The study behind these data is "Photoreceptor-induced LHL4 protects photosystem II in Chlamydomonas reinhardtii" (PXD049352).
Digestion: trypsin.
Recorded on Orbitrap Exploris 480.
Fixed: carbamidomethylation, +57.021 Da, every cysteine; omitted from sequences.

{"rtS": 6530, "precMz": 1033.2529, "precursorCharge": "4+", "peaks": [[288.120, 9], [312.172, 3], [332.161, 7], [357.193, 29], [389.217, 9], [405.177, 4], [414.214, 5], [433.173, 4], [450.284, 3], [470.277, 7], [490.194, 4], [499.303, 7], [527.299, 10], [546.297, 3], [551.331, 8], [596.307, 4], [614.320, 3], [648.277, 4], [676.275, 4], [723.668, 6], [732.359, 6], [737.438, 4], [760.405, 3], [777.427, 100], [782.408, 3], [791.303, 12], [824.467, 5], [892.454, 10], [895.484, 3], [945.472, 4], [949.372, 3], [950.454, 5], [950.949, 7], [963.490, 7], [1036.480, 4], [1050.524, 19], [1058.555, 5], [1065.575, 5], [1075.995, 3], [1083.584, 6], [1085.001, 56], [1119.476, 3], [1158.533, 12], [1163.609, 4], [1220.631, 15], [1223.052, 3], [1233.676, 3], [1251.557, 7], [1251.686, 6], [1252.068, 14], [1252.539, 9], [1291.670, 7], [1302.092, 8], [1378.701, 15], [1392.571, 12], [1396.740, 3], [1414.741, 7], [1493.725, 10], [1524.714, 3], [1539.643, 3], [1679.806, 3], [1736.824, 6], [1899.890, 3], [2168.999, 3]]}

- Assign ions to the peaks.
  450.28: y3 +FKR, 551.33: y4 +T, 777.43: y6 +PE, 389.22: y6^2, 892.45: y7 +D, 963.49: y8 +A, 1050.52: y9 +S, 1163.61: y10 +L, 1220.63: y11 +G, 1291.67: y12 +A, 1378.70: y13 +S, 1493.73: y14 +D, 1679.81: y15 +W, 1736.82: y16 +G, 1899.89: y17 +Y, 950.45: y17^2, 1036.48: y19^2 +GD, 2169.00: y20 +P, 1085.00: y20^2, 723.67: y20^3, 1158.53: y21^2 +F, 1223.05: y22^2 +E, 1251.56: y23^2 +G, 1302.09: y24^2 +T, 357.19: b3 +GLW, 470.28: b4 +L, 527.30: b5 +G, 737.44: b7 +PL, 824.47: b8 +S, 1083.58: b11 +GTT, 1251.69: b13 +PA, 1414.74: b14 +Y, 760.41: y6-NH3, 945.47: y8-H2O, 1076.00: y20-H2O^2, 1065.58: b11-H2O, 1233.68: b13-H2O, 1396.74: b14-H2O, 499.30: a5, 288.12: internal TGE, 332.16: internal PAY, 433.17: internal PGDY, 490.19: internal PGDYG, 546.30: internal PAYLT, 676.28: internal PGDYGW, 950.95: y17^2 iso1, 1252.07: y23^2 iso1

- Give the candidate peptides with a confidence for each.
  GLWLGPLSGTTPAYLTGEFPGDYGWDSAGLSADPETFKR (very strong)

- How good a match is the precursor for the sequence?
  The error is +1.9 ppm relative to the theoretical m/z of 1033.2509.